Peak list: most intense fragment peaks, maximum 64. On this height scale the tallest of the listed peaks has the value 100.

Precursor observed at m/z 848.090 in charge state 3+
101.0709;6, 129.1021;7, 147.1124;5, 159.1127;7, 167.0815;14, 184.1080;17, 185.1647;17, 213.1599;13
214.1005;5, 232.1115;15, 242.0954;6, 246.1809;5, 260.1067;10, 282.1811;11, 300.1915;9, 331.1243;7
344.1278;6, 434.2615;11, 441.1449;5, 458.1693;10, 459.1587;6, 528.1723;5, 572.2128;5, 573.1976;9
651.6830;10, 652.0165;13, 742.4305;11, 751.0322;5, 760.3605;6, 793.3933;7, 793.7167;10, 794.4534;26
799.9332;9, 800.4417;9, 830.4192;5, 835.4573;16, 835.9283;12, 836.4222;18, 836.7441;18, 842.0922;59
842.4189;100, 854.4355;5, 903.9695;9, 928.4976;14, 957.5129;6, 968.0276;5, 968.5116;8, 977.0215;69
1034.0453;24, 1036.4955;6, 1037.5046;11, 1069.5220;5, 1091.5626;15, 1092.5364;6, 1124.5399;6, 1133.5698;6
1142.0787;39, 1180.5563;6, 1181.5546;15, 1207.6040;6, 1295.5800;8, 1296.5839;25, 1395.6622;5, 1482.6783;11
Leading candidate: QMTDNPWADIERKYPINSHVK, near certain, 99%
Modifications: none; Formula: C112H172N32O34S; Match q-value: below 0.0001; Protein match: 30S ribosomal protein S1 (Amuc_0247, B2UME1); Position in protein: 255-275; Precursor neutral mass: 2541.248 Da; Order taken from the database: I10-K13, P15-H19
Fragment assignments:
* 147.11 = y1
* 246.18 = y2
* 794.45 = y7
* 957.51 = y8
* 742.43 = y12²⁺
* 799.93 = y13²⁺
* 835.46 = y14²⁺
* 928.50 = y15²⁺
* 977.02 = y16²⁺
* 1034.05 = y17²⁺
* 1091.56 = y18²⁺
* 1142.08 = y19²⁺
* 1207.60 = y20²⁺
* 260.11 = b2
* 129.10 = y1-H2O
* 968.03 = y16-H2O²⁺
* 968.51 = y16-NH3²⁺
* 1133.57 = y19-NH3²⁺
* 242.10 = b2-H2O
* 344.13 = b3-NH3
* 458.17 = b4-H2O
* 459.16 = b4-NH3
* 572.21 = b5-H2O
* 573.20 = b5-NH3
* 101.07 = a1
* 232.11 = a2
* 842.09 = precursor-H2O³⁺
* 842.42 = precursor-NH3³⁺
* 331.12 = internal TDN
* 800.44 = y13²⁺ M+1
Probable co-eluting peptide: VLSVDGSGEDAMVSLSK (2+), giving b2 213.16, b3 300.19, y4 434.26, y10 1036.50, y12 1180.56, y13 1295.58

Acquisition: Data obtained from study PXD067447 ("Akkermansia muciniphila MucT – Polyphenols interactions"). Source species: Akkermansia muciniphila ATCC BAA-835. Sample conditions: strain: MucT (ATCC BAA-835); material: cells; medium: basal medium; treatment: vehicle control; time: 12 h. The protease here was trypsin. Acquisition: HCD on Orbitrap Exploris 480.